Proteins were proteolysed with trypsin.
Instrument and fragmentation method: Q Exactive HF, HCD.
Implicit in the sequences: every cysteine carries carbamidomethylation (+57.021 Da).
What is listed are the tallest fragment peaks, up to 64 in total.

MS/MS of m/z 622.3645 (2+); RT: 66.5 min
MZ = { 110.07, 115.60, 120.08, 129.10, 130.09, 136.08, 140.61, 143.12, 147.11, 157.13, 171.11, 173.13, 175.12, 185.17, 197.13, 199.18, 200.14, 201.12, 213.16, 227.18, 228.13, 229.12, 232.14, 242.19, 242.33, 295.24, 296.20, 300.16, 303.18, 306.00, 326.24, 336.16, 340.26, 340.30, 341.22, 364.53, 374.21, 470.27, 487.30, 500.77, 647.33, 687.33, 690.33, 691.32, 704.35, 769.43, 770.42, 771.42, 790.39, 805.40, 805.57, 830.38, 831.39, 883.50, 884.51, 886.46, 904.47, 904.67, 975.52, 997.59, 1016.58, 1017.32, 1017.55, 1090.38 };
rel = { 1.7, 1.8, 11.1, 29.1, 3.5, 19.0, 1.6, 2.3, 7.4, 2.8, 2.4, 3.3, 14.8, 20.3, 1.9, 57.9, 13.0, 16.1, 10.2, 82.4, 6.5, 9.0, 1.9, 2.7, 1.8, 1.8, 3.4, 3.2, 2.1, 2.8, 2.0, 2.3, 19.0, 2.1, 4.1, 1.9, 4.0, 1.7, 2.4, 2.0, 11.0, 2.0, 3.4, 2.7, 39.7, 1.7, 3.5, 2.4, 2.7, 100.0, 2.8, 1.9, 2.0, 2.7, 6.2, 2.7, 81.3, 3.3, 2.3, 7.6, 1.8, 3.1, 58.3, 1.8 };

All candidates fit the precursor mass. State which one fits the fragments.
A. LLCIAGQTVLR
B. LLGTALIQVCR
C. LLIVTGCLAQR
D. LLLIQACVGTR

The peptide is LLIVTGCLAQR (C).

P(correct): 99%
Identified fragments:
805.40 → y7
227.18 → b2
904.47 → y8
1017.55 → y9
199.18 → a2
704.35 → y6
185.17 → internal IV-CO
340.26 → b3
201.12 → internal VT
175.12 → y1
647.33 → y5
213.16 → internal IV
374.21 → y3
173.13 → internal VT-CO
886.46 → y8-H2O
487.30 → y4
303.18 → y2
326.24 → internal LIV